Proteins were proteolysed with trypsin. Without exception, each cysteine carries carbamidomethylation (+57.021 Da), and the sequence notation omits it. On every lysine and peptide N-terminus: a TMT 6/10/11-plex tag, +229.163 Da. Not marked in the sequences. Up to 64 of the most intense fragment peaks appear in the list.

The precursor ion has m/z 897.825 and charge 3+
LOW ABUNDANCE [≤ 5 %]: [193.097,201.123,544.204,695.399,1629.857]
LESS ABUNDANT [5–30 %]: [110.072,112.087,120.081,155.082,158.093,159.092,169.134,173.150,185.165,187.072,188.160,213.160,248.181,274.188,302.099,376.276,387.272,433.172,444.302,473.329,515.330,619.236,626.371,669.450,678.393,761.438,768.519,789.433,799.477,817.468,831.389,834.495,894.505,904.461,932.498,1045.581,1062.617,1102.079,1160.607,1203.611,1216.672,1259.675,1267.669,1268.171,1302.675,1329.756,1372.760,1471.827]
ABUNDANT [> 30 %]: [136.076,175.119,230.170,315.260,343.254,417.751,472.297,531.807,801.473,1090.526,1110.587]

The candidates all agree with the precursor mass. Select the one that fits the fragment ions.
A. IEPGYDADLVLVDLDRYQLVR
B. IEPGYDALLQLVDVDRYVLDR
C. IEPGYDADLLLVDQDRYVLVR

The answer is IEPGYDADLVLVDLDRYQLVR, option A.

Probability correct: 99%
Assigned peaks: y1 175.12; y2 274.19; y3 387.27; y4 515.33; y5 678.39; y6 834.50; y6++ 417.75; y8++ 531.81; y11++ 695.40; y13++ 801.47; y15++ 894.51; y19++ 1110.59; b1 343.25; b2 472.30; b4 626.37; b5 789.43; b6 904.46; b8 1090.53; b9 1203.61; b10 1302.68; b13 1629.86; y1-NH3 158.09; y6-NH3 817.47; y7-NH3 932.50; y8-NH3 1045.58; y9-NH3 1160.61; y10-NH3 1259.68; y11-NH3 1372.76; y12-NH3 1471.83; y19-NH3++ 1102.08; a1 315.26; a2 444.30; a5 761.44; internal PG 155.08; internal LV-CO 185.17; internal DA 187.07; internal LV 213.16; internal DAD 302.10; internal PGYD 433.17; internal PGYDAD 619.24; imm R-NH3 112.09; imm Y 136.08; whole tag 230.17